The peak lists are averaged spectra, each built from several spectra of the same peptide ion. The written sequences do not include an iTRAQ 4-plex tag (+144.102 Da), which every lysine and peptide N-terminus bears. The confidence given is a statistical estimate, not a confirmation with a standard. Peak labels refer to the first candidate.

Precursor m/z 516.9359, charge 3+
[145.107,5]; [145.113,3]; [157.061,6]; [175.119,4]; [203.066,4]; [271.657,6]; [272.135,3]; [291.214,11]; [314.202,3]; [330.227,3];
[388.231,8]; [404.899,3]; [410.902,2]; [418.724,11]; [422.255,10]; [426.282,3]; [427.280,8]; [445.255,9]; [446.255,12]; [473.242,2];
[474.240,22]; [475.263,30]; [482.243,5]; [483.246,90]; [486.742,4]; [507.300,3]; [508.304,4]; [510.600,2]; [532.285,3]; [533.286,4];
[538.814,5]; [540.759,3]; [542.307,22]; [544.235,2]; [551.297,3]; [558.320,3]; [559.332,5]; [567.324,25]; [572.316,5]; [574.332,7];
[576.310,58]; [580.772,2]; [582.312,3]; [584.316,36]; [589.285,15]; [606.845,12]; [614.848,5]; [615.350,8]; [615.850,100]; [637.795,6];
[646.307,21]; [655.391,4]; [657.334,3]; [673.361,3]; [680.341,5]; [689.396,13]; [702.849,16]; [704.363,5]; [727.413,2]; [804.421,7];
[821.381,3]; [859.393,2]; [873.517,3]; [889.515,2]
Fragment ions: y1 +K 291.21 | y2 +M 422.26 | y3 +E 551.30 | y4 +E 680.34 | y5(2+) +R 418.72 | y6(2+) +E 483.25 | y7(2+) +D 540.76 | y8(2+) +P 589.29 | y9(2+) +N 646.31 | b4 584.32 | y3-18 533.29 | y6-18(2+) 474.24 | y8-17(2+) 580.77 | y9-17(2+) 637.80 | internal EREE 544.24 | tag ion 145.11
Peptide matches:
#1 INPDEREEMK (prob. 0.99)
PTMs: only the fixed ones; Molecular formula: C59[13C]6H109N17[15N]2O22S; Intensity explained: 36%; Backbone bonds with an ion: 9 of 9; Order taken from the database: none

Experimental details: In terms of species, the sample is from Plasmodium falciparum. MS/MS fragmentation: HCD.